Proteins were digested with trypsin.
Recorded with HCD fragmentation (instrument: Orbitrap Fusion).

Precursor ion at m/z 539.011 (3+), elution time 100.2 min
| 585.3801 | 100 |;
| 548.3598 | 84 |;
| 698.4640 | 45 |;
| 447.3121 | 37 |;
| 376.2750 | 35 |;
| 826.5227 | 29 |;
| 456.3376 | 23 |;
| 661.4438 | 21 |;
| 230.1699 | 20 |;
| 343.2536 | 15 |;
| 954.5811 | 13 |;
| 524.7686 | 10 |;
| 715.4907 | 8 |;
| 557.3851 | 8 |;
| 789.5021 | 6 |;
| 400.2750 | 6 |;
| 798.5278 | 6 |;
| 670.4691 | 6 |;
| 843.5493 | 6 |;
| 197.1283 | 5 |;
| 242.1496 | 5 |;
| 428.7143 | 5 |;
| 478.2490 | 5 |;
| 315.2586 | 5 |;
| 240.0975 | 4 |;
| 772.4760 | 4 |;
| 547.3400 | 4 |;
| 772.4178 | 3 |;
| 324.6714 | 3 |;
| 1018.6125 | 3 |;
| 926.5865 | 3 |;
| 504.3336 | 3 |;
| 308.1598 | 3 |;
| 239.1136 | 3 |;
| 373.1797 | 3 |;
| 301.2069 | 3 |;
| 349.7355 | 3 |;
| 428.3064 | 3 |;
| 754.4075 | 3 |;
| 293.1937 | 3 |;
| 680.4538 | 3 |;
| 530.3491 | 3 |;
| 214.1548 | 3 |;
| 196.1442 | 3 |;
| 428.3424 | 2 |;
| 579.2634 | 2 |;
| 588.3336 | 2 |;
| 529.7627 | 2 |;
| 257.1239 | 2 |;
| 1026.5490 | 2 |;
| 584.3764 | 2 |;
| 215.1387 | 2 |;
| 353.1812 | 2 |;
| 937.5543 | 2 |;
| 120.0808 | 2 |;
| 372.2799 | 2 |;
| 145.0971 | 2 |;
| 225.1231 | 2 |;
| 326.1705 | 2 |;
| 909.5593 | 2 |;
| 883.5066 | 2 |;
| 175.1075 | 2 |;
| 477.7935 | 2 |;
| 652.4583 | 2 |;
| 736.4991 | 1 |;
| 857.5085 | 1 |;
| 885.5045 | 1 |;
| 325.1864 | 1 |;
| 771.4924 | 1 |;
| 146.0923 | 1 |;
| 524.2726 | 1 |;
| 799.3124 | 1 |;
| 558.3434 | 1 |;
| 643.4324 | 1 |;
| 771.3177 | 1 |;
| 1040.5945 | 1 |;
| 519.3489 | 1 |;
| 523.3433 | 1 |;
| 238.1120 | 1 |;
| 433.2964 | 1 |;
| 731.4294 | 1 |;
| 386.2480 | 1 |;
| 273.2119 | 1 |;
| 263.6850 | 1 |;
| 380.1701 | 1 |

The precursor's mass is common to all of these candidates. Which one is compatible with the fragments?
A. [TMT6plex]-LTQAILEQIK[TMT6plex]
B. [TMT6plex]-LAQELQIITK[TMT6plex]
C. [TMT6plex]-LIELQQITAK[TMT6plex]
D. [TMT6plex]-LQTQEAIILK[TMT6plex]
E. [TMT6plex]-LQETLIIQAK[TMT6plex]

Answer C: [TMT6plex]-LIELQQITAK[TMT6plex]. The matched b and y ions number 2 for A, 2 for B, 11 for C, 2 for D and 3 for E.

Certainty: 99%
Labelled peaks: 376.2750 -> y_1 | 447.3121 -> y_2 | 548.3598 -> y_3 | 661.4438 -> y_4 | 789.5021 -> y_5 | 343.2536 -> b_1 | 456.3376 -> b_2 | 585.3801 -> b_3 | 698.4640 -> b_4 | 826.5227 -> b_5 | 954.5811 -> b_6 | 530.3491 -> y_3-H2O | 643.4324 -> y_4-H2O | 771.4924 -> y_5-H2O | 772.4760 -> y_5-NH3 | 386.2480 -> y_5-H2O^2 | 680.4538 -> b_4-H2O | 937.5543 -> b_6-NH3 | 315.2586 -> a_1 | 428.3424 -> a_2 | 557.3851 -> a_3 | 670.4691 -> a_4 | 798.5278 -> a_5 | 926.5865 -> a_6 | 197.1283 -> int IT-H2O | 214.1548 -> int LQ-CO | 215.1387 -> int IT | 242.1496 -> int LQ | 257.1239 -> int QQ | 230.1699 -> cleaved tag